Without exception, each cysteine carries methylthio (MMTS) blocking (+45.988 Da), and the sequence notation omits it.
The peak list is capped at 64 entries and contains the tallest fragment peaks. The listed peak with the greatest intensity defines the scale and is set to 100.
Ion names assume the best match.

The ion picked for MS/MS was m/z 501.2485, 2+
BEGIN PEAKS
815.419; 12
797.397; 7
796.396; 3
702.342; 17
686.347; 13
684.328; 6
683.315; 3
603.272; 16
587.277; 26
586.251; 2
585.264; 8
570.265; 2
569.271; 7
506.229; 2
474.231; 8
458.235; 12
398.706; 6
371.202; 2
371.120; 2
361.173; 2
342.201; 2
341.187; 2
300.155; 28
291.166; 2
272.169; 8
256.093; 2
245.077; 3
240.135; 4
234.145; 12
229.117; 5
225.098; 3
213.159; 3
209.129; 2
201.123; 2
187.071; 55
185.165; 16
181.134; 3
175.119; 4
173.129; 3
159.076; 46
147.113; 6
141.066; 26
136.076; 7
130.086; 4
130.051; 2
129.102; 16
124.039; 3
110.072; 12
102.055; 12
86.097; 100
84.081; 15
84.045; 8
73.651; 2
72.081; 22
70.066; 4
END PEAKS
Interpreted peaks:
ion	m/z
y1	147.113
y2	234.145
y4	474.231
y5	603.272
y6	702.342
y7	815.419
b2	187.071
b3	300.155
y1-H2O	129.102
y1-NH3	130.086
y5-H2O	585.264
y5-NH3	586.251
y6-H2O	684.328
a2	159.076
internal LV-CO	185.165
internal VE-CO	201.123
internal LV	213.159
internal VE	229.117
internal ELV	342.201
immonium V	72.081
immonium E-H2O	84.045
immonium K-NH3	84.081
immonium L/I	86.097
immonium E	102.055
immonium H	110.072
Proposed peptide: GELVESH(+15.99)SK
How sure: 45%
Measured neutral mass: 1000.482 Da

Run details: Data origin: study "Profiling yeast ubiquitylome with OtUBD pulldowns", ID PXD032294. Taxon: Saccharomyces cerevisiae. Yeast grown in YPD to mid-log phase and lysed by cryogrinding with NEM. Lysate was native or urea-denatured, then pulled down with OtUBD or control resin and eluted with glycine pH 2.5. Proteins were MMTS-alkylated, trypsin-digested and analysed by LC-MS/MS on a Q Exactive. Recorded for this sample: material: whole cell lysate, affinity pulldown eluate; medium: YPD; time: mid-exponential phase. The proteins had been digested by trypsin. Mass spectrometer used: Q Exactive.